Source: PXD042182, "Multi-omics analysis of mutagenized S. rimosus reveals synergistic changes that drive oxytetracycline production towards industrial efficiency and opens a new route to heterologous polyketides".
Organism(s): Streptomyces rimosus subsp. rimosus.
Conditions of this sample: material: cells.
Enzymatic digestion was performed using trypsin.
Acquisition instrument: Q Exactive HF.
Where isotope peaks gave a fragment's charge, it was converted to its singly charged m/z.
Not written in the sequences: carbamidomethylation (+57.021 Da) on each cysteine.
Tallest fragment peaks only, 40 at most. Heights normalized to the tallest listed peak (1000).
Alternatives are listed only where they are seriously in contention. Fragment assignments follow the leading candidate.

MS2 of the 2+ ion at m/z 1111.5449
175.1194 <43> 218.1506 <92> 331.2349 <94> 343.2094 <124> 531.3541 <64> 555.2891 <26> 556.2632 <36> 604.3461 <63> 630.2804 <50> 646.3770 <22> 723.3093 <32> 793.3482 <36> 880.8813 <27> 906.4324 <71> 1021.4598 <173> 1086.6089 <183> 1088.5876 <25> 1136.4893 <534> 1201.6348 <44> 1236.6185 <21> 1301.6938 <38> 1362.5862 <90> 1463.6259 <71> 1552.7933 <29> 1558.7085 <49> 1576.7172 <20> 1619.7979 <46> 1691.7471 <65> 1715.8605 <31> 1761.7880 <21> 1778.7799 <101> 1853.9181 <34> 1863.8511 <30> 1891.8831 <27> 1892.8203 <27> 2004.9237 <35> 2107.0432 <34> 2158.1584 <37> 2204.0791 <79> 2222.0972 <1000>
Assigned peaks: y(2) (218.1506); y(3) (331.2349); y(5) (531.3541); internal PETLD (556.2632); b(5) (630.2804); y(6) (646.3770); b(12)-H2O++ (723.3093); b(6) (793.3482); b(15)-H2O++ (880.8813); b(7) (906.4324); b(8) (1021.4598); y(10) (1086.6089); b(9) (1136.4893); y(11) (1201.6348); b(11) (1362.5862); b(12) (1463.6259); b(13)-H2O (1558.7085); b(13) (1576.7172); b(14) (1691.7471); b(15) (1778.7799); b(17) (2004.9237); y(18) (2107.0432); p (2222.0972)
First choice: DRTQEYLDDPETLDSILAK (prob. 99%)
Chemical formula: C95H152N24O37
Matched intensity: 81%
Protein: Tryptophan--tRNA ligase (trpS2, A0ABY3YZN8)
Location: 295-313
Protein's organism: Streptomyces rimosus
Precursor neutral mass: 2221.075 Da